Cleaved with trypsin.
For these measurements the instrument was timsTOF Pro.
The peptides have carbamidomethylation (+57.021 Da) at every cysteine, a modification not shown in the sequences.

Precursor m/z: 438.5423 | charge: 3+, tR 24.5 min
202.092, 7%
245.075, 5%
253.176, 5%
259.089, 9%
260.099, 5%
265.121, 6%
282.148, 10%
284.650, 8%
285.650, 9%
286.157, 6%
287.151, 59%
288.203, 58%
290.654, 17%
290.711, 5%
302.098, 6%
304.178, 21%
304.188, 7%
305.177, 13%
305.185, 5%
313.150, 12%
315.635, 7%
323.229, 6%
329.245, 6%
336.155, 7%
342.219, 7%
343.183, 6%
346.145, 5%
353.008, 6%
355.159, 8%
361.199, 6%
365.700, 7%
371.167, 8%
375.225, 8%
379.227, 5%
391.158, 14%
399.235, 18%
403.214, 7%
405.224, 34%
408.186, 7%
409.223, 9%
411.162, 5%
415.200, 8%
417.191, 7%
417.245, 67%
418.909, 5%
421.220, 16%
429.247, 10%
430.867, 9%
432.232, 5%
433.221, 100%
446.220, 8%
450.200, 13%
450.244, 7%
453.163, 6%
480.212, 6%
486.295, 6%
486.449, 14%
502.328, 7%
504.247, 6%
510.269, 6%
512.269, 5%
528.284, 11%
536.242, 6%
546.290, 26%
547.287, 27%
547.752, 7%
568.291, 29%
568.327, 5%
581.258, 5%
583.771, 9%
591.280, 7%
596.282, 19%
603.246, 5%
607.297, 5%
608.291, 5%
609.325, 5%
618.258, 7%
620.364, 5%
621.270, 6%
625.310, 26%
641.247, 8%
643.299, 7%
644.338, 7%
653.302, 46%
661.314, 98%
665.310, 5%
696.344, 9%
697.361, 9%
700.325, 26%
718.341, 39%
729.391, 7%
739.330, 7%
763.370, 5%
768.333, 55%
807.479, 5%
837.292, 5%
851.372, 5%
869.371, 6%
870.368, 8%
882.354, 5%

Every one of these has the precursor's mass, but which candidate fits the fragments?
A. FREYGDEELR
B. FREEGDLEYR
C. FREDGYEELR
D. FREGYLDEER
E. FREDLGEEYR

A, FREYGDEELR. Series b and y, matched ions: 11 for A, 4 for B, 7 for C, 5 for D and 4 for E.

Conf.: 99%
Annotated peaks:
245.075 → internal-DE
287.151 → b2-NH3
288.203 → y2
302.098 → internal-GDE
304.178 → b2
399.235 → y3-H2O
405.224 → a3
417.245 → y3
433.221 → b3
528.284 → y4-H2O
546.290 → y4
568.291 → a4
583.771 → y9²⁺
596.282 → b4
625.310 → a5
643.299 → y5-H2O
653.302 → b5
661.314 → y5
700.325 → y6-H2O
718.341 → y6
768.333 → b6